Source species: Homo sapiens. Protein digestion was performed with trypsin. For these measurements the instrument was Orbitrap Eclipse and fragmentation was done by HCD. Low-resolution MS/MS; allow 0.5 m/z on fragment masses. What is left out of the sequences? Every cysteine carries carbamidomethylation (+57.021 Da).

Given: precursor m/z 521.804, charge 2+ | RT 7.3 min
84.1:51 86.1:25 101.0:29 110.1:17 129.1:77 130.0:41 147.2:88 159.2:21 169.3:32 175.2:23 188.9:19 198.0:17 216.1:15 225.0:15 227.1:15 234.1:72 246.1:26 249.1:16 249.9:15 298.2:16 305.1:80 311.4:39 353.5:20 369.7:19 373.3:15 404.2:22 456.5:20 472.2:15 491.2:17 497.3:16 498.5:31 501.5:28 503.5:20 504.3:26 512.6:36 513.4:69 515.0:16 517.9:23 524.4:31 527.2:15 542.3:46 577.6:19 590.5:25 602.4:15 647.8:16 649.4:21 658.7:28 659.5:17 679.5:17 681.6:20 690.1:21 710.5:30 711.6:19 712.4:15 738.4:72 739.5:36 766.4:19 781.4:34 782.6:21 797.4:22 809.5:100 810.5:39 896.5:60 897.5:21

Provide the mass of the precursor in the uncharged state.
1041.593 Da, where the mass equals 2 times (m/z − 1.00728).

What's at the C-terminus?
Lysine (K).

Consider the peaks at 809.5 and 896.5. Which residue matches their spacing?
With a residue mass of 87.0, serine (S) matches the gap of 87.0.

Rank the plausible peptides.
RVQGTPVASK, firm

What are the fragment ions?
mz,ion
147.2,y1
234.1,y2
305.1,y3
404.2,y4
501.5,y5
602.4,y6
542.3,b5
738.4,b7
809.5,b8
896.5,b9
216.1,y2-H2O
129.1,a1 or y1-H2O
512.6,prec-H2O²⁺
739.5,b7 isotope
810.5,b8 isotope
897.5,b9 isotope

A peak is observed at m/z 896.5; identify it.
m/z 896.5 corresponds to b9, i.e. the first 9 residues (RVQGTPVAS), charge 1+.

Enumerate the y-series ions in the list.
y1, y2, y3, y4, y5 and y6.

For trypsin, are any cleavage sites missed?
1, namely after R1.

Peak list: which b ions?
b5, b7, b8 and b9.